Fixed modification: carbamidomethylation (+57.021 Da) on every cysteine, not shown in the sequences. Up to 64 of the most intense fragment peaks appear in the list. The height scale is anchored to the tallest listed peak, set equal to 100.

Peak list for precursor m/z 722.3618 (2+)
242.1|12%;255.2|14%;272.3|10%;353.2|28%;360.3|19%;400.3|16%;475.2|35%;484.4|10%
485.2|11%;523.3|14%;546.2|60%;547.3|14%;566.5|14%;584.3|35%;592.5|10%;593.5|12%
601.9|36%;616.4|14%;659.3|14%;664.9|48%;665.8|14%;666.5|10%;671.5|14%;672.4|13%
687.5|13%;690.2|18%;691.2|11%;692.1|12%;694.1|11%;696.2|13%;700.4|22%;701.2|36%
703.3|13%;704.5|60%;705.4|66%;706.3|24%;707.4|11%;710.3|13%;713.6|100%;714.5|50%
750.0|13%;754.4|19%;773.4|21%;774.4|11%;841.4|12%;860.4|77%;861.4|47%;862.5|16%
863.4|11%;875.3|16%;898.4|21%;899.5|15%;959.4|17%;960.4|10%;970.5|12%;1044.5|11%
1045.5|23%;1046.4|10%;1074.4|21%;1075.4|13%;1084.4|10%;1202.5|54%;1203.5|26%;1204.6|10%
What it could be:
* LQQDVSNIADQGR	99%
Mods: none
Formula: C58H98N20O23
Theoretical neutral mass: 1442.7114 Da
Precursor error: -1.6 ppm
Matched intensity: 49%
Bonds covered: 9 of 12
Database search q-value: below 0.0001
Measured neutral mass: 1442.709 Da
Order taken from the database: L1-Q2, Q11-R13
Fragment annotation: 713.6 = precursor-H2O^2+, 860.4 = y8, 546.2 = y5, 1202.5 = y11, 861.4 = y8 isotope, 601.9 = y11^2+, 475.2 = y4, 584.3 = b5, 353.2 = b3-NH3, 1203.5 = y11 isotope, 1074.4 = y10, 773.4 = y7, 898.4 = b8, 360.3 = y3, 959.4 = y9, 899.5 = b8 isotope, 659.3 = y6, 547.3 = y5 isotope, 1075.4 = y10 isotope, 242.1 = b2, 485.2 = b4, 774.4 = y7 isotope, 960.4 = y9 isotope, 1084.4 = b10

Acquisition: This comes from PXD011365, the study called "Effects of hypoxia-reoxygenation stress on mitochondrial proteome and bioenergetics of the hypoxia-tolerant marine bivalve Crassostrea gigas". The sample was sourced from Magallana gigas. Sample details: material: gill mitochondria; extract: phosphoprotein-enriched mitochondrial proteins. Proteins were digested with trypsin. Expect fragment mass errors of up to 0.5 m/z.